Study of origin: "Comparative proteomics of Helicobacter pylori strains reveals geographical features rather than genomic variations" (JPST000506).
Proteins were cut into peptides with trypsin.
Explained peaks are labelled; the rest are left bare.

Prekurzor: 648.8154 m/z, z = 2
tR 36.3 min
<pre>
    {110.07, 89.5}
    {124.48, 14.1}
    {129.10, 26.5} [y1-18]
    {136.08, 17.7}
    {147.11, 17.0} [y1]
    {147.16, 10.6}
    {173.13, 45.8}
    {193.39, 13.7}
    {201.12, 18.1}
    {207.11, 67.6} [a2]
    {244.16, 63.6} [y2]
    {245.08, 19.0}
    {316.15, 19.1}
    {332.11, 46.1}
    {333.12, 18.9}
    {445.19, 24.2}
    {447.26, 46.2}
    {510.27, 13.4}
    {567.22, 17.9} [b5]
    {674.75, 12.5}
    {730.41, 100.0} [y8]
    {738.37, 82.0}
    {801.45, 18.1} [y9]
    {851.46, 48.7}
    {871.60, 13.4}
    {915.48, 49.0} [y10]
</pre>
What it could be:
1. SFM(ox)NAGTLSGAPK: 90%
PTMs: oxidation on M3
Calculated mass: 1295.6180 Da
Precursor mass error: -1.3 ppm
Intensity explained: 39%
Bond coverage: 5 of 12
Protein match: Anthranilate synthase component 1 (trpE, O25869)
Protein's organism: Helicobacter pylori
Observed mass: 1295.616 Da
Likely also present: LSDEIYQTQAK, 2+, precursor 648.33. Ions: 201.12 b2, 316.15 b3, 445.19 b4, 447.26 y4, 738.37 y6, 851.46 y7